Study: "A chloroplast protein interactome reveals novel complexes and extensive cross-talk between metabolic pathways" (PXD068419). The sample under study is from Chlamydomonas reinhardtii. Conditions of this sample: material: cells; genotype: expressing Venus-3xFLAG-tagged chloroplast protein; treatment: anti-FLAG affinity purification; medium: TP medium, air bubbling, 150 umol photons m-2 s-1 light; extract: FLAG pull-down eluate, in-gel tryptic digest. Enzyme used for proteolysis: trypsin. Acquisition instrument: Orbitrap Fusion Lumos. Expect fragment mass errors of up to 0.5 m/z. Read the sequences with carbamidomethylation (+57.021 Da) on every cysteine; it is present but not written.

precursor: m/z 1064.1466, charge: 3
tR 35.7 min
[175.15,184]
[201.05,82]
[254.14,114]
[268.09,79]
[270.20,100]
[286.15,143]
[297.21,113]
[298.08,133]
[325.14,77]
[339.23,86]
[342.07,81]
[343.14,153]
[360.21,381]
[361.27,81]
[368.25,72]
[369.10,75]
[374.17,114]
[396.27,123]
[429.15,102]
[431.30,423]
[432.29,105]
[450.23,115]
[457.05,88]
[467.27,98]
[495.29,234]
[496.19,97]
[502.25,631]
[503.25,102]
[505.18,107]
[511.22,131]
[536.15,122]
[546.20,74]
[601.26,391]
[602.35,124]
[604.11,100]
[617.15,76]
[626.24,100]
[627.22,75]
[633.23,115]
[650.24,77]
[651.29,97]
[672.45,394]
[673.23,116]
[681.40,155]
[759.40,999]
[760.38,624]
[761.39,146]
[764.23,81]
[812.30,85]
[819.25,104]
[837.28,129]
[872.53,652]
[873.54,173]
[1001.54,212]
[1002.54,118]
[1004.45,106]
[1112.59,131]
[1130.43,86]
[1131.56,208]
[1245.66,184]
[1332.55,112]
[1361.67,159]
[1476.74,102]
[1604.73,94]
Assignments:
y1 175.15
y3-NH3 286.15
a4 297.21
b4 325.14
y4-NH3 343.14
y4 360.21
y4 isotope 361.27
a5 368.25
b5 396.27
y5 431.30
y5 isotope 432.29
a6 467.27
b6 495.29
b6 isotope 496.19
y6 502.25
y6 isotope 503.25
y7 601.26
y7 isotope 602.35
y8 672.45
b7 681.40
y9 759.40
y9 isotope 760.38
y10 872.53
y10 isotope 873.54
y11 1001.54
y11 isotope 1002.54
y12-H2O 1112.59
y13 1245.66
y16 1604.73
Rank 1: AVGPAVWDWM[Oxidation]SDIAAEDDDEEISAVAAGGAR [98%]
Molecular formula: C136H204N36O51S
Mass error: -0.5 ppm
Intensity explained: 66%
Precursor neutral mass: 3189.418 Da